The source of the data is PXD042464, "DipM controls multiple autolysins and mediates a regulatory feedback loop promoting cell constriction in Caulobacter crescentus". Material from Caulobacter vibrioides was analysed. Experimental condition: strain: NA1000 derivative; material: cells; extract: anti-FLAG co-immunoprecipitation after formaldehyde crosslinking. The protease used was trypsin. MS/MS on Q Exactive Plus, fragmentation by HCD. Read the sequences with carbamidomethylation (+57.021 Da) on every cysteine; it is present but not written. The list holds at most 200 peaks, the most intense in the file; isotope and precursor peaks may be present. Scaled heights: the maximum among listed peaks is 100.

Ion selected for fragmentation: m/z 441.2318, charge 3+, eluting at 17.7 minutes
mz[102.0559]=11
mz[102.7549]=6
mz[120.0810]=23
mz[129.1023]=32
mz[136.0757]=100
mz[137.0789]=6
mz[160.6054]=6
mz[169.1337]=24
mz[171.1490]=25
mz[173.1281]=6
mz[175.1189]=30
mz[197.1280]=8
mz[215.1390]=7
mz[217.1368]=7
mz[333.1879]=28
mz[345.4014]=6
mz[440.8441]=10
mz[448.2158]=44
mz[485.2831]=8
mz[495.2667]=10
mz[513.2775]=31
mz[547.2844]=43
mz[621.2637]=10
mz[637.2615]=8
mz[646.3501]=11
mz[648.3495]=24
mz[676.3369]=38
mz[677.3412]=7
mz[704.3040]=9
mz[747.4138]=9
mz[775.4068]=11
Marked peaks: 175.1189 is y1 +R | 333.1879 is y3 +AS | 448.2158 is y4 +D | 547.2844 is y5 +V | 646.3501 is y6 +V | 513.2775 is b5 | 676.3369 is b6 +Y | 775.4068 is b7 +V | 495.2667 is b5-H2O | 485.2831 is a5 | 648.3495 is a6 | 747.4138 is a7 | 136.0757 is Y immonium | 137.0789 is Y immonium iso1 | 677.3412 is b6 iso1
Possible peptides:
- RGPTTYVVDASR (confidence 99%)
PTMs: none; Elemental formula: C56H92N18O19; Intensity explained: 67%; Cleavages seen: 6 of 11; Organism: Caulobacter vibrioides; Order not shown by the fragments: R1-T5, A10-S11